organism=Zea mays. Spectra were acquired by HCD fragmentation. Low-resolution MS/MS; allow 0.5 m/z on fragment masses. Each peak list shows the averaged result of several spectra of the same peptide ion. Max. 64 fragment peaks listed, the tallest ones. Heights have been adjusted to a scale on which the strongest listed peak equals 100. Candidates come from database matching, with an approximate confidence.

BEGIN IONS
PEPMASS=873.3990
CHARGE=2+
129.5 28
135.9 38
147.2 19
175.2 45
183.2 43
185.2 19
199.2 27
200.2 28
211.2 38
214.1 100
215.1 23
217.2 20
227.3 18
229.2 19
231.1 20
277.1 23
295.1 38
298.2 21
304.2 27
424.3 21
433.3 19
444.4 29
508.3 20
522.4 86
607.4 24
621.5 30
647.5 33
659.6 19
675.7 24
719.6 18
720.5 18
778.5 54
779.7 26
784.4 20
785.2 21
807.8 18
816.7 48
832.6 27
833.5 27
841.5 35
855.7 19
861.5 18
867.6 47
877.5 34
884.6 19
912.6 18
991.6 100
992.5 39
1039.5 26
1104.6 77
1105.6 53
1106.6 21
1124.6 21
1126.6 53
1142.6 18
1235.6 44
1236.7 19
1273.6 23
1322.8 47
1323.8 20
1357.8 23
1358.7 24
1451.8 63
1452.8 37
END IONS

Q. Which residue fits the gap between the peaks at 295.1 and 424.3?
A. Observed difference: 129.2. Matching residue: glutamate (E). Residue mass: 129.0.

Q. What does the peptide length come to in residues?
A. 14 residues.

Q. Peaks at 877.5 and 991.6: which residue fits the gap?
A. The two peaks differ by 114.1; this matches asparagine (N), residue mass 114.0.

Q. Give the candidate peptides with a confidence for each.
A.
1. FM[Oxidation]ESMINVMTLEER (confident, 99%)

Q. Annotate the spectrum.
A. 991.6 -> y8, 1104.6 -> y9, 1451.8 -> y12, 778.5 -> y6, 1105.6 -> y9 isotope, 1322.8 -> y11, 175.2 -> y1, 1235.6 -> y10, 992.5 -> y8 isotope, 295.1 -> b2, 1452.8 -> y12 isotope, 877.5 -> y7, 647.5 -> y5, 304.2 -> y2, 779.7 -> y6 isotope, 277.1 -> b2-H2O, 424.3 -> b3, 1323.8 -> y11 isotope, 433.3 -> y3, 1236.7 -> y10 isotope

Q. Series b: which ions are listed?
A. b2 and b3.

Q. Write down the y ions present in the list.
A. y1, y2, y3, y5, y6, y7, y8, y9, y10, y11 and y12.

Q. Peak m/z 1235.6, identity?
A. m/z 1235.6 is labelled y10, which refers to the last 10 residues (MINVMTLEER), charge 1+.